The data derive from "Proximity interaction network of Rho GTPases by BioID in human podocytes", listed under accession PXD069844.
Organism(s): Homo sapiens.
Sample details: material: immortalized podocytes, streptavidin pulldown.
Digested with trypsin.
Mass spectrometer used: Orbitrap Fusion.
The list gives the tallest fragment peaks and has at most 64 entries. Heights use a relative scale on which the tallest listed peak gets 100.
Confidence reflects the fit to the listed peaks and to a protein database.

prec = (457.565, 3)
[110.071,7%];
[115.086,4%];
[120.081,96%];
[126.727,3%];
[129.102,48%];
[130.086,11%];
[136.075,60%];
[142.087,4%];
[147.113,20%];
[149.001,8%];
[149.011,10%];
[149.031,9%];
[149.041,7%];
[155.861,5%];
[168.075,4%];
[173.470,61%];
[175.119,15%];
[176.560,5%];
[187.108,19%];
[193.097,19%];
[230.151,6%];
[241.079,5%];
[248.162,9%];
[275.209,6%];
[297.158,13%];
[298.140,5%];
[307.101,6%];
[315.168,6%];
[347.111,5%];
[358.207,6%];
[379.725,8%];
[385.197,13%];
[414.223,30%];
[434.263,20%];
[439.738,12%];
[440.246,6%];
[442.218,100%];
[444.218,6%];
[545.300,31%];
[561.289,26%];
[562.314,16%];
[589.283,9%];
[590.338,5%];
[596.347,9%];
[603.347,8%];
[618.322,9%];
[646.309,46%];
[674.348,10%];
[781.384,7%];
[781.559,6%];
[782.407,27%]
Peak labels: 147.113 -> y1, 248.162 -> y2, 434.263 -> y3, 562.314 -> y4, 782.407 -> y6, 385.197 -> b5, 193.097 -> b5^2, 442.218 -> b6, 589.283 -> b7, 646.309 -> b8, 129.102 -> y1-H2O, 130.086 -> y1-NH3, 230.151 -> y2-H2O, 545.300 -> y4-NH3, 414.223 -> a6, 561.289 -> a7, 315.168 -> internal QK[+58.0055], 120.081 -> F immonium, 136.075 -> Y immonium
Possible identities:
* RGGGGGFGYQK[+58.0055]TK	medium, 75%
Measured neutral mass: 1369.673 Da